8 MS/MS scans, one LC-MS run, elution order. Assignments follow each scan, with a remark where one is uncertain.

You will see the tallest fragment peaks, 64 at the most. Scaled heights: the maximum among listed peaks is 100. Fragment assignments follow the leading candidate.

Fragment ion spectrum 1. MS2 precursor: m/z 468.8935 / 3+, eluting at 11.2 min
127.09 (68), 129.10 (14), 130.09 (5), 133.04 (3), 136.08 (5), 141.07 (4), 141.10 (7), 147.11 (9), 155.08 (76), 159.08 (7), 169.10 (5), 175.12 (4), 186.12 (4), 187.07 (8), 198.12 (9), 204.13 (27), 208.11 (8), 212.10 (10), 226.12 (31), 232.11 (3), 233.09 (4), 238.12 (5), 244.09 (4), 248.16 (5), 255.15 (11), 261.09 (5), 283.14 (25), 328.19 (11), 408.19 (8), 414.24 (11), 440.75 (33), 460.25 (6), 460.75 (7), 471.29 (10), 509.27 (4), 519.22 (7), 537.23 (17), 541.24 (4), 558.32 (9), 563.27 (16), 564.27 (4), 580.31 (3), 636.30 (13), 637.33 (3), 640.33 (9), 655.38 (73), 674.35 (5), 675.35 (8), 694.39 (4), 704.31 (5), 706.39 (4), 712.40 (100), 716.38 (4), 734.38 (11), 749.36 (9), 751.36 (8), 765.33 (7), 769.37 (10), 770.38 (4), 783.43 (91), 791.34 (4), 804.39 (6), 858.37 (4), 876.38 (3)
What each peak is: 537.23 is y(4), 129.10 is y(1)-H2O, 636.30 is y(5), 414.24 is b(4), 769.37 is b(7), 640.33 is b(6), 147.11 is y(1), 751.36 is b(7)-H2O, 408.19 is y(3), 519.22 is y(4)-H2O, 130.09 is y(1)-NH3, 248.16 is y(2), 133.04 is C(cam) immonium, 876.38 is y(7)-H2O
Proposed sequence: KLDGPEEVEC(cam)TK [probable]
Bond coverage: 7 of 11
Taxon: Rattus norvegicus
Precursor neutral mass: 1403.659 Da
Order not fixed by the main ion series: K1-G4, P5-E6

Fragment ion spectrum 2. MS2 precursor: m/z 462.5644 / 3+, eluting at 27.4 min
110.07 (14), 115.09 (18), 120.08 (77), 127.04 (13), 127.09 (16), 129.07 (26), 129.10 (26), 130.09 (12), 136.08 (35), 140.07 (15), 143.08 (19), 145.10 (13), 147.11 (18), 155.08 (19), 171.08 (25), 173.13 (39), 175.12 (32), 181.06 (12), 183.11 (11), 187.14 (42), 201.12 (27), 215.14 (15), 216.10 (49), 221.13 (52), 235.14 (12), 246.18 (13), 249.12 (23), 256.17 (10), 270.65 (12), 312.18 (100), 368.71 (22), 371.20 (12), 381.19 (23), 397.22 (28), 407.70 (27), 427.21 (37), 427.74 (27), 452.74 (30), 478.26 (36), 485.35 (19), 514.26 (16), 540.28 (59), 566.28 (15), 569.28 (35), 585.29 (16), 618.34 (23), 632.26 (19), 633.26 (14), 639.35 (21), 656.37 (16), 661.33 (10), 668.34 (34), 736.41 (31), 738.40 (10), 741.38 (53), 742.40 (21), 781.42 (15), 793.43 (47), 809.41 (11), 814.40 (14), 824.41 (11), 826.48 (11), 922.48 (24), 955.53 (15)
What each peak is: 312.18 is y(2), 120.08 is F immonium, 540.28 is y(4), 216.10 is b(2), 793.43 is y(7), 427.21 is y(3), 175.12 is y(1), 736.41 is y(6), 452.74 is y(8)-H2O++, 397.22 is y(7)++, 922.48 is y(8), 368.71 is y(6)++, 639.35 is y(5), 632.26 is b(6)-H2O, 633.26 is b(6)-NH3, 110.07 is H immonium, 270.65 is y(4)++
Proposed sequence: TNTFEGPVLDHR [secure]
Bond coverage: 9 of 11
Taxon: Rattus norvegicus
Precursor neutral mass: 1384.671 Da
Order not fixed by the main ion series: T1-N2, T3-F4

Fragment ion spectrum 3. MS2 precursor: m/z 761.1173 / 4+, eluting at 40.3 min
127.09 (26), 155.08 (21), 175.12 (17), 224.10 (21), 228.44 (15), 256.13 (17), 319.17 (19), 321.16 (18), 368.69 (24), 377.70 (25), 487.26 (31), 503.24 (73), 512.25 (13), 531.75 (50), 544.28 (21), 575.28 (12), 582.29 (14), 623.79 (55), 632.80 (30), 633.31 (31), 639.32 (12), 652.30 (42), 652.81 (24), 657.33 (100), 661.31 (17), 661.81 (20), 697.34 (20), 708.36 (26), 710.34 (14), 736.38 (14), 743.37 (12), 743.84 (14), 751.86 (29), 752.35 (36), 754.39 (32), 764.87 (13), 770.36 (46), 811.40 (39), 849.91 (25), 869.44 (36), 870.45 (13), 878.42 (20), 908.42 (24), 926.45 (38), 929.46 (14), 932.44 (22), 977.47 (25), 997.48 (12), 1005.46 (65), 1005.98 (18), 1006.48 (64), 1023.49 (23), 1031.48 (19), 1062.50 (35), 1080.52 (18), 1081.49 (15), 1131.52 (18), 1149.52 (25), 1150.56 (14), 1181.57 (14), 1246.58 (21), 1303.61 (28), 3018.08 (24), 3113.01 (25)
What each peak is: 503.24 is y(10)++, 1005.46 is y(10), 1006.48 is y(21)++, 623.79 is y(13)++, 531.75 is y(11)++, 652.30 is y(14)++, 811.40 is b(26)+++, 1062.50 is y(11), 1303.61 is y(14), 368.69 is y(7)++, 932.44 is b(20)-NH3++, 1246.58 is y(13), 661.81 is b(14)-NH3++ iso1, 175.12 is y(1), 661.31 is b(14)-NH3++, 929.46 is y(19)++, 736.38 is y(7), 512.25 is int. PGKDGG, 997.48 is y(21)-H2O++
Proposed sequence: GETGDIGPMGLPGRDGIP(ox)GSPGDPGKDGGFGR at M+2 [outside chance] or GETGDIGPMGLP(ox)GRDGIPGSPGDPGKDGGFGR at M+2 [outside chance]
The site of the modification is ambiguous.
Precursor neutral mass: 3040.440 Da (M+2 peak)

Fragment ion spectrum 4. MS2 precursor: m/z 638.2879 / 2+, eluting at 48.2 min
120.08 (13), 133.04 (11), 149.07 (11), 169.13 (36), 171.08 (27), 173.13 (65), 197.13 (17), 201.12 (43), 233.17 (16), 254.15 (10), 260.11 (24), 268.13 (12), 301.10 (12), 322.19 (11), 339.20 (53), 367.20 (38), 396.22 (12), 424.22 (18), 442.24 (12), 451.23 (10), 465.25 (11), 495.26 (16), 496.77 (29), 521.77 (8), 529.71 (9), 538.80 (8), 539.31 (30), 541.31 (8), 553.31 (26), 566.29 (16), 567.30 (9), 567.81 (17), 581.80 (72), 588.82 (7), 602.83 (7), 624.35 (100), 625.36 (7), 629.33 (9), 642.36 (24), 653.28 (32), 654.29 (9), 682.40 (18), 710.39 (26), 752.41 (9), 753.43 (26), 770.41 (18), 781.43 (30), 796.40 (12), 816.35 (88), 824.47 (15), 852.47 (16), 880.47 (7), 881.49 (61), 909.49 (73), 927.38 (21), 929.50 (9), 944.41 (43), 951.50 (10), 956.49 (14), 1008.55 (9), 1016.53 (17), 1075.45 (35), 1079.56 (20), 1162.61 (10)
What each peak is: 816.35 is y(6), 173.13 is a(2), 201.12 is b(2), 944.41 is y(7), 1075.45 is y(8), 927.38 is y(7)-NH3, 120.08 is F immonium, 322.19 is y(2), 451.23 is y(3)
Proposed sequence: SLMQYSDEFR [secure]
Bond coverage: 5 of 9
Precursor neutral mass: 1274.561 Da
Order not fixed by the main ion series: S1-L2, Y5-D7, F9-R10

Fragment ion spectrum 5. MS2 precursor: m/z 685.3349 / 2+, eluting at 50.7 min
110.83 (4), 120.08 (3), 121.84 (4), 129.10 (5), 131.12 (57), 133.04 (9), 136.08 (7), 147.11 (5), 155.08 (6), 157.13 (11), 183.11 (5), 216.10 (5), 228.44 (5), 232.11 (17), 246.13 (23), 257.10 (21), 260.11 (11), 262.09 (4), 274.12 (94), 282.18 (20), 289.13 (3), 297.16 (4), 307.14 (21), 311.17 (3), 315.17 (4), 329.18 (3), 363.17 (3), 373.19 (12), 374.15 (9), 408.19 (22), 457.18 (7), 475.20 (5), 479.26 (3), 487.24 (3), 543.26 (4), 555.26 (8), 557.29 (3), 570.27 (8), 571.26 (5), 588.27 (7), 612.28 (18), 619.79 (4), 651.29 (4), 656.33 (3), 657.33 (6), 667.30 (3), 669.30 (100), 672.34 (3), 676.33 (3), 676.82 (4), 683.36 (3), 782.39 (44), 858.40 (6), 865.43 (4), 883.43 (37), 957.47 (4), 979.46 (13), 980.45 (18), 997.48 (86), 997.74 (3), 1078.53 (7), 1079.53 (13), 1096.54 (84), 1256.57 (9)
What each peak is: 669.30 is y(6), 274.12 is b(2), 997.48 is y(9), 1096.54 is y(10), 782.39 is y(7), 883.43 is y(8), 246.13 is a(2), 408.19 is y(3), 307.14 is y(2), 980.45 is y(9)-NH3, 612.28 is y(5), 232.11 is int. C(cam)V-CO, 1079.53 is y(10)-NH3, 979.46 is y(9)-H2O, 373.19 is b(3), 260.11 is int. C(cam)V, 1256.57 is y(11), 133.04 is C(cam) immonium, 374.15 is int. C(cam)VN, 570.27 is b(5)-H2O, 555.26 is y(4), 1078.53 is y(10)-H2O, 147.11 is y(1), 129.10 is y(1)-H2O, 216.10 is int. NT, 475.20 is int. C(cam)VNT, 297.16 is int. VNT-H2O, 619.79 is y(11)-H2O++, 651.29 is y(6)-H2O, 676.82 is p-NH3++, 262.09 is int. TC(cam), 315.17 is int. VNT, 865.43 is y(8)-H2O, 487.24 is b(4), 676.33 is p-H2O++, 120.08 is F immonium, 683.36 is b(6)-H2O, 363.17 is int. GGFT, 289.13 is y(2)-H2O
Proposed sequence: LC(cam)VNTLGGFTC(cam)K [uncertain] or LC(cam)VNTIGGFTC(cam)K [uncertain]
Leucine and isoleucine cannot be told apart here.
Precursor neutral mass: 1368.655 Da

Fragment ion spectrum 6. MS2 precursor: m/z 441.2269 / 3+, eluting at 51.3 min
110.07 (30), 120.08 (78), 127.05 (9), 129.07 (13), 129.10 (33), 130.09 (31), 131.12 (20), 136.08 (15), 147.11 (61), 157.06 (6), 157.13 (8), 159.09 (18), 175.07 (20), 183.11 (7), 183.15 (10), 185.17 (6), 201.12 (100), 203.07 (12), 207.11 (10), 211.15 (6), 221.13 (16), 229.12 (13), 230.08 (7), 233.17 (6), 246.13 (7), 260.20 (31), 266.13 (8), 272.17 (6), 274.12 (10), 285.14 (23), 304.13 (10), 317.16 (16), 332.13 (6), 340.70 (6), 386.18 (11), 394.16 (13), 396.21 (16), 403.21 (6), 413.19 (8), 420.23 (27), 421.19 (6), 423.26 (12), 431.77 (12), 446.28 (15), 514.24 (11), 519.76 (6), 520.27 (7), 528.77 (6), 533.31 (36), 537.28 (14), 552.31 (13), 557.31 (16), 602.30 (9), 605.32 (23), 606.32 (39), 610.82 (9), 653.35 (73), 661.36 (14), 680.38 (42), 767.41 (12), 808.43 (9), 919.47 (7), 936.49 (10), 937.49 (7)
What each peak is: 120.08 is F immonium, 147.11 is y(1), 129.10 is y(1)-H2O, 260.20 is y(2), 130.09 is y(1)-NH3, 110.07 is H immonium, 159.09 is W immonium, 557.31 is y(4)-NH3, 396.21 is y(6)-NH3++, 221.13 is a(2), 446.28 is y(3), 661.36 is y(5), 537.28 is y(8)++, 386.18 is b(3), 514.24 is b(4), 936.49 is y(7), 808.43 is y(6), 610.82 is y(9)++, 602.30 is y(9)-NH3++, 413.19 is int. FHQ, 919.47 is y(7)-NH3, 528.77 is y(8)-NH3++
Proposed sequence: TFHQFSQWLK [secure]
Bond coverage: 8 of 9
Precursor neutral mass: 1320.659 Da
Order not fixed by the main ion series: S6-Q7

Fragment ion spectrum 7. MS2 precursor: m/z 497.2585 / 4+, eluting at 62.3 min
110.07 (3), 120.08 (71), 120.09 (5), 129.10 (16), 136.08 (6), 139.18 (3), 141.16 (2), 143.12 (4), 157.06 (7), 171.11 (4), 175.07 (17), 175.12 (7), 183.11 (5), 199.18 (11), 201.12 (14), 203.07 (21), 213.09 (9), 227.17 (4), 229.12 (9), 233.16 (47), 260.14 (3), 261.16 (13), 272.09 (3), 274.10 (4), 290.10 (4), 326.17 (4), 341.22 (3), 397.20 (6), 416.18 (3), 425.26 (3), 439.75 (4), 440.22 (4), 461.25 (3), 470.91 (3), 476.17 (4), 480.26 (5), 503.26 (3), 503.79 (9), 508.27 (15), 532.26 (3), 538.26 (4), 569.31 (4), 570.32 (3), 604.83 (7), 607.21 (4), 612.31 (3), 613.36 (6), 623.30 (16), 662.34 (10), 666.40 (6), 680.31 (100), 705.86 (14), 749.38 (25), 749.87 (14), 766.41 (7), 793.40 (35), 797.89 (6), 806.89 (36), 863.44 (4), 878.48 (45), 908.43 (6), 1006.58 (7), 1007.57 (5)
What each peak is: 680.31 is b(13)-H2O++, 120.08 is F immonium, 233.16 is a(2), 878.48 is y(8), 806.89 is y(15)++, 749.38 is y(14)++, 203.07 is int. DS, 175.07 is int. SS, 705.86 is y(13)++, 201.12 is int. ID-CO, 261.16 is b(2), 199.18 is int. LI-CO, 662.34 is y(12)++, 213.09 is int. PD, 503.79 is y(9)++, 229.12 is int. ID, 1006.58 is y(9), 604.83 is y(11)++, 157.06 is int. SS-H2O, 175.12 is y(1), 666.40 is y(6), 797.89 is y(15)-H2O++, 171.11 is int. GI, 143.12 is int. GI-CO, 863.44 is y(16)++, 439.75 is y(8)++, 274.10 is int. SDA, 227.17 is int. LI, 538.26 is y(15)+++, 290.10 is int. DSS, 569.31 is y(10)++, 425.26 is y(3), 110.07 is H immonium, 272.09 is int. DSS-H2O, 260.14 is int. MK, 470.91 is y(13)+++
Proposed sequence: FLIDSSDAMKPDGIAHIR [secure]
Bond coverage: 12 of 17
Precursor neutral mass: 1985.005 Da
Order not fixed by the main ion series: F1-L2, P11-D12, G13-A15, H16-I17

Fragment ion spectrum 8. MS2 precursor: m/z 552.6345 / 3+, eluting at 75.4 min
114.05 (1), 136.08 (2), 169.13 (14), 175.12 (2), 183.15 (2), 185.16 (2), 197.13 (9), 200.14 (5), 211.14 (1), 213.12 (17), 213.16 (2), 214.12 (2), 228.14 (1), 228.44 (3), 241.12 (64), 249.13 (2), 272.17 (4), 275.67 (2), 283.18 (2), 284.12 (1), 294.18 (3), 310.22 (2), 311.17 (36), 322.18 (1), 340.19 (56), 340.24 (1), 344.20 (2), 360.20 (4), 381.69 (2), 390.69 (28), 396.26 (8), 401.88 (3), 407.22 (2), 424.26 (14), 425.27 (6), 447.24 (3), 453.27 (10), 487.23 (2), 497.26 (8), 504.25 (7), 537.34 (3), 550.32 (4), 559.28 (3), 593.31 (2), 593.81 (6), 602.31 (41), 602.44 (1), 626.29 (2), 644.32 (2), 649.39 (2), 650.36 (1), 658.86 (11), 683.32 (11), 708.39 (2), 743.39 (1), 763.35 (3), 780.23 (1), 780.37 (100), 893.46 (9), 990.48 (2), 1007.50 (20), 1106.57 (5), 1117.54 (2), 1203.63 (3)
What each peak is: 780.37 is y(7), 241.12 is b(2), 340.19 is b(3), 602.31 is y(11)++, 311.17 is int. PVN, 390.69 is y(7)++, 1007.50 is y(9), 213.12 is a(2), 424.26 is int. LPVN, 169.13 is int. PV-CO, 658.86 is y(12)++, 683.32 is y(6), 453.27 is b(4), 893.46 is y(8), 197.13 is int. PV, 497.26 is y(4), 504.25 is y(9)++, 593.81 is y(11)-NH3++, 200.14 is int. NL-CO, 1106.57 is y(10), 550.32 is b(5), 360.20 is y(3), 763.35 is y(7)-NH3, 447.24 is y(8)++, 1203.63 is y(11), 185.16 is int. VL-CO, 249.13 is y(4)++, 214.12 is int. VN, 381.69 is y(7)-H2O++, 175.12 is y(1), 626.29 is y(5), 649.39 is b(6), 593.31 is y(11)-H2O++, 708.39 is y(13)++, 990.48 is y(9)-NH3, 213.16 is int. VL, 183.15 is int. LP-CO, 211.14 is int. LP, 228.14 is int. NL, 322.18 is b(3)-H2O, 284.12 is int. PGE
Proposed sequence: (+26)-VDVLPVNLPGEHGQR [probable]
Bond coverage: 12 of 14
Taxon: Rattus norvegicus
Precursor neutral mass: 1654.882 Da
Order not fixed by the main ion series: V1-D2, G13-Q14

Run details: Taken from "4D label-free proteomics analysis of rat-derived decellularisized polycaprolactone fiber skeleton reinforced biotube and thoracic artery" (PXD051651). The material is from Rattus norvegicus. Conditions of this sample: material: decellularized polycaprolactone fiber reinforced biotube. Enzyme: trypsin. Data were collected with HCD fragmentation on Orbitrap Fusion.